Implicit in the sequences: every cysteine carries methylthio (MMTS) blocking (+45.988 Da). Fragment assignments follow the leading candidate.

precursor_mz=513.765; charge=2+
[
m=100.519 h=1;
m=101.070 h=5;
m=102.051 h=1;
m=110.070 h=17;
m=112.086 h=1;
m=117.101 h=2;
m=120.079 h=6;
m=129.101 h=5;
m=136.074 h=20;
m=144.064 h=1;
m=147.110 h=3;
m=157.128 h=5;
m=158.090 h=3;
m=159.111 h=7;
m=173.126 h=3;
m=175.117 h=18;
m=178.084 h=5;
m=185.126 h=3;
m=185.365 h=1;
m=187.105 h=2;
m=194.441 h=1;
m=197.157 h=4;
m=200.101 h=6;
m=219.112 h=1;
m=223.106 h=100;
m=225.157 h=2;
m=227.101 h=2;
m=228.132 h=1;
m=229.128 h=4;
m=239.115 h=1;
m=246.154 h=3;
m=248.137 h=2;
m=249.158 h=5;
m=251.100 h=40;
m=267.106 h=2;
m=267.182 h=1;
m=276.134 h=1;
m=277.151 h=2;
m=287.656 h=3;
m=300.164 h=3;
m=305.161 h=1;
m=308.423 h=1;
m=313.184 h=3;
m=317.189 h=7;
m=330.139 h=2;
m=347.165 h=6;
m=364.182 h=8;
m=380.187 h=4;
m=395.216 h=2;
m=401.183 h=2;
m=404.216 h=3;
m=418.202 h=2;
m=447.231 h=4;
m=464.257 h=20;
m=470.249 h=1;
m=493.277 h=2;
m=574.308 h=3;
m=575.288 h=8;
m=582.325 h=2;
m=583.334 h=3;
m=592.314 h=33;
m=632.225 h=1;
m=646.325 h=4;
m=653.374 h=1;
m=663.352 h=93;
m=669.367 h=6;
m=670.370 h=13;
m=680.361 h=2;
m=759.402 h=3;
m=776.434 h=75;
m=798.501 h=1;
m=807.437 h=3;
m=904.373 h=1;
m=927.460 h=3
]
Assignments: 175.117: y1, 246.154: y2, 317.189: y3, 464.257: y4, 592.314: y5, 663.352: y6, 776.434: y7, 470.249: y8 2+, 251.100: b2, 364.182: b3, 158.090: y1-NH3, 229.128: y2-NH3, 300.164: y3-NH3, 447.231: y4-NH3, 575.288: y5-NH3, 646.325: y6-NH3, 759.402: y7-NH3, 223.106: a2, 185.126: internal LA, 200.101: internal AQ, 219.112: internal FA, 248.137: internal QF-CO, 249.158: internal YL-CO, 276.134: internal QF, 277.151: internal YL, 313.184: internal LAQ, 347.165: internal AQF, 418.202: internal AQFA, 101.070: imm Q, 112.086: imm R-NH3, 120.079: imm F, 136.074: imm Y
Possible sequences:
1) SYLAQFAAR	99%
Share of listed intensity explained: 80%
Protein: Eukaryotic translation initiation factor 4 gamma 2 (Eif4g2, Q62448)
Taxon: Mus musculus
Measured neutral mass: 1025.515 Da
Order taken from the database: none

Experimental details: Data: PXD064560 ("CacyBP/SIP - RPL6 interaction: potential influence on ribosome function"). Sample: Mus musculus. The sample: strain: NB2a neuroblastoma cell line; material: cell lysate. Enzyme: trypsin.